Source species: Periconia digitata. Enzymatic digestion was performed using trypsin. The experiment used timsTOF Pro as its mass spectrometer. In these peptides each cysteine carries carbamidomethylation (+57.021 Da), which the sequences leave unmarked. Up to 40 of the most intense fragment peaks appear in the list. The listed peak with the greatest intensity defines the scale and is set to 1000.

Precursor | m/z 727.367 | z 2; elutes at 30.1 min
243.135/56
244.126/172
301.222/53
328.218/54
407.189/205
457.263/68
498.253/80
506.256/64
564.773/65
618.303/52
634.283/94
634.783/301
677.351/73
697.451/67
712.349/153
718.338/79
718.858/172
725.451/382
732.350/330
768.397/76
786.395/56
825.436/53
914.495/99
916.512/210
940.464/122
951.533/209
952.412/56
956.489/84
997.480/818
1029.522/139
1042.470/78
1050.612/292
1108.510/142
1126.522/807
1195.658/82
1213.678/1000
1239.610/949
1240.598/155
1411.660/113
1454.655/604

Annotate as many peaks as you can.
498.253 y4, 712.349 y6, 825.436 y7, 940.464 y8, 997.480 y9, 1126.522 y10, 1239.610 y11, 328.218 b3, 457.263 b4, 956.489 b9, 1108.510 y10-18, 718.858 precursor-17^2, 243.135 internal-LE

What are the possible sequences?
{"TLLEGDIDVSYTK": "99%"}

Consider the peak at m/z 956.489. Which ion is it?
Ion: b9. m/z: 956.489. Corresponds to the first 9 residues (TLLEGDIDV), charge 1+.

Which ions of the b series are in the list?
b3, b4 and b9.

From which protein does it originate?
Uricase (PDIGIT_LOCUS13521, A0A9W4UQQ3), residues 37 to 49.

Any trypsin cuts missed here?
None were missed.